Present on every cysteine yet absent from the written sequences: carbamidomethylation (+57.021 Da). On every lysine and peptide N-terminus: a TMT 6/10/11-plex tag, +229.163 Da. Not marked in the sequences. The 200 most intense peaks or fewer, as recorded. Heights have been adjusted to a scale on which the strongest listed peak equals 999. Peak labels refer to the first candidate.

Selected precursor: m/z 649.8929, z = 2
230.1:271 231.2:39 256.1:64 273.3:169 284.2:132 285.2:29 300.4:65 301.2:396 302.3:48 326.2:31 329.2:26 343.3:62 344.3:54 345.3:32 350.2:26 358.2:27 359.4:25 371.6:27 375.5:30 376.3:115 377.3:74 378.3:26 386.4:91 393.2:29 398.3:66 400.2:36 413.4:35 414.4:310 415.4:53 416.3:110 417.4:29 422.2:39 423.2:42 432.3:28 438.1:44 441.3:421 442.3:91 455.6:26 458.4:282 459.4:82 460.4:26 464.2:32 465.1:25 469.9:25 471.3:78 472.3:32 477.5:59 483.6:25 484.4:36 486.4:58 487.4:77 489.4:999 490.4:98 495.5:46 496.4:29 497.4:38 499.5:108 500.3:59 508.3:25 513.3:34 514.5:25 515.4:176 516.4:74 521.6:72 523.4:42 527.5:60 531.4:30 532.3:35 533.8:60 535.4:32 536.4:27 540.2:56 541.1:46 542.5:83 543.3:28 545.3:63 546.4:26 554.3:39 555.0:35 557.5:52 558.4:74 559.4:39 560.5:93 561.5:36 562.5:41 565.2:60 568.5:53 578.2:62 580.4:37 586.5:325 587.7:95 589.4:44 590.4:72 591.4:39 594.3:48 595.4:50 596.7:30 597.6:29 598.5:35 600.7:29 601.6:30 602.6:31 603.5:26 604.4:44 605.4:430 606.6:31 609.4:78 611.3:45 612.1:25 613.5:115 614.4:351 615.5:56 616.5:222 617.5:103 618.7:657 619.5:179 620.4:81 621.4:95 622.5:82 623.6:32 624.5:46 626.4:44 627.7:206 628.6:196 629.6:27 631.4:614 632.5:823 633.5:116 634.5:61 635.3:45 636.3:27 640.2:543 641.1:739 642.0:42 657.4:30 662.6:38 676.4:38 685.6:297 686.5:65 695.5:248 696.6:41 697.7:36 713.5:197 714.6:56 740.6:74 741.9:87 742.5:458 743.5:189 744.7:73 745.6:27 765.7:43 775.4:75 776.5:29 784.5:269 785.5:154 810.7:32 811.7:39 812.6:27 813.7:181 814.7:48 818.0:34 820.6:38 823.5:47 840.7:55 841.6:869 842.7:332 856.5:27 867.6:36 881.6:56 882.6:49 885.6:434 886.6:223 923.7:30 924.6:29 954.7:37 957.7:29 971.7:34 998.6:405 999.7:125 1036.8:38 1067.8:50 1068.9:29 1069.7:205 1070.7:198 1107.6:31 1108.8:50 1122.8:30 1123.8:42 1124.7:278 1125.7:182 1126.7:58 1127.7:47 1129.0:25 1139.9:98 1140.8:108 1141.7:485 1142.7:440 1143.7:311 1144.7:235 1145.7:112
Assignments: 458.4: y3, 614.4: y5, 713.5: y6, 784.5: y7, 885.6: y8, 998.6: y9, 301.2: b1, 414.4: b2, 515.4: b3, 586.5: b4, 685.6: b5, 742.5: b6, 841.6: b7, 1124.7: b9, 497.4: b3-H2O, 273.3: a1, 386.4: a2, 487.4: a3, 558.4: a4, 813.7: a7, 641.1: parent-H2O++, 415.4: b2 isotope, 459.4: y3 isotope, 516.4: b3 isotope, 587.7: b4 isotope, 615.5: y5 isotope, 686.5: b5 isotope, 714.6: y6 isotope, 743.5: b6 isotope, 785.5: y7 isotope, 842.7: b7 isotope, 886.6: y8 isotope, 999.7: y9 isotope, 1125.7: b9 isotope
Best candidate: ALTAVGVPWR
Confidence: 99%
Other contenders: none
Modified residues: only the fixed ones; Chemical formula: C58[13C]4H100N15[15N]O14; Calculated mass: 1297.7709 Da; Explained intensity: 35%; Backbone bonds with an ion: 8 of 9; Residues whose order the peaks leave open: P8-W9

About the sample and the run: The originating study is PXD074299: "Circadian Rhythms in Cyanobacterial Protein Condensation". The biological source of the sample is Synechococcus elongatus PCC 7942 = FACHB-805. Sample details: strain: PCC 7942; time: dusk; extract: soluble supernatant fraction. The proteins had been digested by trypsin. Spectra were recorded on Orbitrap Fusion Lumos using CID fragmentation. Fragment masses are of low resolution, good to about 0.5 m/z.